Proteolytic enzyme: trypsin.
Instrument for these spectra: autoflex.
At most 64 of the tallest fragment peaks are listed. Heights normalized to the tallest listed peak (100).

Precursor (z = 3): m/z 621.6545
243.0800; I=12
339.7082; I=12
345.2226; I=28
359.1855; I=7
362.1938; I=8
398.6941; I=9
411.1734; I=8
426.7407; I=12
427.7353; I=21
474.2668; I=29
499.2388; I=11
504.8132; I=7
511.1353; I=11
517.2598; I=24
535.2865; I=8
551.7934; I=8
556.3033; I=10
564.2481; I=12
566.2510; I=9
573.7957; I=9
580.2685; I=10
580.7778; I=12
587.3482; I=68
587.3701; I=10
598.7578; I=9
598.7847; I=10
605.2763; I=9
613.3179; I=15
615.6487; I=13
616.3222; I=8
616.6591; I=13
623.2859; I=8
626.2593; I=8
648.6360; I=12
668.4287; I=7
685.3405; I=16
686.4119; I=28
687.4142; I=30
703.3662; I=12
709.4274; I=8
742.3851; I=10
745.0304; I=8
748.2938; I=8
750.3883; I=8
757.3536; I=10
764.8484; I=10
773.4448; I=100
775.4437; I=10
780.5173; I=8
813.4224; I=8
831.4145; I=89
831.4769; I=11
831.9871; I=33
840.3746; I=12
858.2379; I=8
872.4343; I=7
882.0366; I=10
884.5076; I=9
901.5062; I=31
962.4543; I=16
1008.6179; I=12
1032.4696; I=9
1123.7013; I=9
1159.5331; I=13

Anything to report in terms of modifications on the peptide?
No, none to report.

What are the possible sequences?
KTESAVSQMQSVIELGR - 0.99

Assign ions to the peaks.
[(345.2226, "y3"), (359.1855, "b3"), (474.2668, "y4"), (499.2388, "b5-H2O"), (517.2598, "b5"), (580.2685, "b11-H2O^2"), (587.3482, "y5"), (615.6487, "prec-H2O^3"), (616.3222, "b6"), (685.3405, "b7-H2O"), (686.4119, "y6"), (703.3662, "b7"), (773.4448, "y7"), (831.4145, "b8"), (901.5062, "y8"), (962.4543, "b9"), (1159.5331, "b11-H2O")]

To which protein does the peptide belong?
Isoleucine--tRNA ligase, cytoplasmic (IARS1, P41252), residues 817 to 833.

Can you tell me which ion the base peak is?
mz=773.4448; ion=y7; description=the last 7 residues (SVIELGR), charge 1+

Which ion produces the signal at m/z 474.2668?
m/z 474.2668 is assigned as y4, that is, the last 4 residues (ELGR), charge 1+.